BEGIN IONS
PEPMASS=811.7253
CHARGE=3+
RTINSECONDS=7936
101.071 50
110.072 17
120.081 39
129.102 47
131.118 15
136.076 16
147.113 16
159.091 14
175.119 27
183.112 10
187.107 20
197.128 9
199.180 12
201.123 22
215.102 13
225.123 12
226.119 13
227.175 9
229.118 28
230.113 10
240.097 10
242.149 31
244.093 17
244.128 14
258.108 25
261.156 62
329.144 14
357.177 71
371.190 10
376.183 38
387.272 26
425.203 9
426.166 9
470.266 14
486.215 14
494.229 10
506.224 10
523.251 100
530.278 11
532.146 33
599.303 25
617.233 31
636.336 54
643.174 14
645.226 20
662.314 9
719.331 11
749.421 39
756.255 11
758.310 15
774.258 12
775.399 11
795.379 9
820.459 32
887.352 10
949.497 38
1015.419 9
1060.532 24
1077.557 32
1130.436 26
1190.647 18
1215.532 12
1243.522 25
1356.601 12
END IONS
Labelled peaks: 147.113: y1 +K | 261.156: y2 +N | 376.183: y3 +D | 523.251: y4 +F | 636.336: y5 +I | 749.421: y6 +L | 820.459: y7 +A | 949.497: y8 +E | 1077.557: y9 +Q | 1190.647: y10 +I | 229.118: b2 +ID | 357.177: b3 +Q | 470.266: b4 +L | 599.303: b5 +E | 1130.436: b9 | 1243.522: b10 +L | 1356.601: b11 +I | 129.102: y1-H2O | 244.128: y2-NH3 | 506.224: y4-NH3 | 1060.532: y9-NH3 | 530.278: y9-H2O(2+) | 201.123: a2 | 1215.532: a10 | 199.180: int LI-CO | 227.175: int LI | 230.113: int QE-CO | 240.097: int QE-H2O | 242.149: int QL | 244.093: int DQ | 258.108: int QE | 329.144: int QEA | 371.190: int QLE | 532.146: int C(+47.98)DHQ | 101.071: immonium Q | 110.072: immonium H | 120.081: immonium F
Call: IDQLEC(+47.98)DHQLIQEALIFDNK
Certainty: fairly confident, 85%
PTMs: trioxidation on C6; Calculated monoisotopic mass: 2432.1530 Da; Cleavages seen: 15 of 19; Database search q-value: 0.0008; Taxon: Mus musculus; Residues whose order the peaks leave open: I1-D2, C6-Q9

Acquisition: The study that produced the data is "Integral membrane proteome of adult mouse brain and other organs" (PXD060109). The biological source of the sample is Mus musculus. Conditions of this sample: genotype: wild type; material: bladder; extract: integral membrane fraction (carbonate-extracted); time: adult. Proteins were digested with trypsin.